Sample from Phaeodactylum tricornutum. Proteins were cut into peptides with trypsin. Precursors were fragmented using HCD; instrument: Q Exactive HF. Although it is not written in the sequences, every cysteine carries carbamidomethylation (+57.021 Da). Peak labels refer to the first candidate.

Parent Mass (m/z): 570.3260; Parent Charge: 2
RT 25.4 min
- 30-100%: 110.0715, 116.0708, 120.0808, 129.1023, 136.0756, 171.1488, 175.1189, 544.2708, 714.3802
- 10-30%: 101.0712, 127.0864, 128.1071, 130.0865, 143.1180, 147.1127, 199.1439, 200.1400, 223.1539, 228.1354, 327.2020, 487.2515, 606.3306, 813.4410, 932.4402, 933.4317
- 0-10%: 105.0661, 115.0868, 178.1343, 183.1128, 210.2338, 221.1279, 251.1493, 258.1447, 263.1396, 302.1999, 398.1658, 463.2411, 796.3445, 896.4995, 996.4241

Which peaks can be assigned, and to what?
147.1127 (y1 +K); 487.2515 (y4 +PNE); 544.2708 (y5 +G); 714.3802 (y7 +GI); 813.4410 (y8 +V); 199.1439 (b2 +VV); 327.2020 (b3 +Q); 129.1023 (y1-H2O); 130.0865 (y1-NH3); 258.1447 (y2-H2O); 171.1488 (a2); 228.1354 (GIG internal); 398.1658 (GPNE internal); 101.0712 (Q immonium)

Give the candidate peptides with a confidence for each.
VVQVGIGPNEK (0.99)

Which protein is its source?
formate--tetrahydrofolate ligase (FTHFS, B7G9X0), residues 257 to 267.

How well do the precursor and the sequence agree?
Calculation gives m/z 570.3246, hence an error of +2.5 ppm.

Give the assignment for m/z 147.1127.
Ion: y1. m/z: 147.1127. Corresponds to the last residue (K), charge 1+.

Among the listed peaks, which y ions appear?
y1, y4, y5, y7 and y8.